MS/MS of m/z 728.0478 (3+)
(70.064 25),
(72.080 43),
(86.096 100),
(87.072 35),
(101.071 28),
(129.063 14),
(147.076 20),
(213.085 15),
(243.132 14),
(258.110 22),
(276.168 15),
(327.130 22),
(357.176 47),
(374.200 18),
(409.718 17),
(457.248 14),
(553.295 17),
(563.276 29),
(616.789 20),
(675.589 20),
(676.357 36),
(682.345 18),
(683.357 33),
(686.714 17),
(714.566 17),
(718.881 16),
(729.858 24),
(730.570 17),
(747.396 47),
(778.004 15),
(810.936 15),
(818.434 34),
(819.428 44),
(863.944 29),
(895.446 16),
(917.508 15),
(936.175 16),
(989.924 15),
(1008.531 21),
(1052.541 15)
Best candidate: ELNVPDNLIEQVAAIAESTR
P(correct): 99%
Monoisotopic mass: 2181.1277 Da
Mass error: -2.8 ppm
Intensity explained: 59%
Bond coverage: 12 of 19
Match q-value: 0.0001
Stretches of unproven order: E1-L2, D6-L8, E10-Q11, A16-S18, T19-R20
Marked peaks:
(70.064 25) = Imm-P,
(72.080 43) = Imm-V,
(86.096 100) = Imm-L/I,
(87.072 35) = n/a,
(101.071 28) = Imm-Q,
(129.063 14) = n/a,
(147.076 20) = n/a,
(213.085 15) = int PD,
(243.132 14) = b2,
(258.110 22) = n/a,
(276.168 15) = y2,
(327.130 22) = int PDN,
(357.176 47) = b3,
(374.200 18) = y7^2+,
(409.718 17) = y8^2+,
(457.248 14) = n/a,
(553.295 17) = b5,
(563.276 29) = y5,
(616.789 20) = n/a,
(675.589 20) = n/a,
(676.357 36) = y6,
(682.345 18) = n/a,
(683.357 33) = n/a,
(686.714 17) = n/a,
(714.566 17) = n/a,
(718.881 16) = n/a,
(729.858 24) = n/a,
(730.570 17) = n/a,
(747.396 47) = y7,
(778.004 15) = n/a,
(810.936 15) = n/a,
(818.434 34) = y8,
(819.428 44) = n/a,
(863.944 29) = y16^2+,
(895.446 16) = b8,
(917.508 15) = y9,
(936.175 16) = n/a,
(989.924 15) = n/a,
(1008.531 21) = b9,
(1052.541 15) = n/a

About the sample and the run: Sample origin: Methylotuvimicrobium alcaliphilum 20Z. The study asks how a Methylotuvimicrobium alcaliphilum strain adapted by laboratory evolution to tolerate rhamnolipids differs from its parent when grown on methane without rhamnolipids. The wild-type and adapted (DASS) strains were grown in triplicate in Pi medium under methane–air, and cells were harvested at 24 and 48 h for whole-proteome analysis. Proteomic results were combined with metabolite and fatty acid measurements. Conditions of this sample: material: cells; medium: Pi medium with methane. Cleaved with trypsin. Which instrument? 6550 iFunnel Q-TOF LC/MS.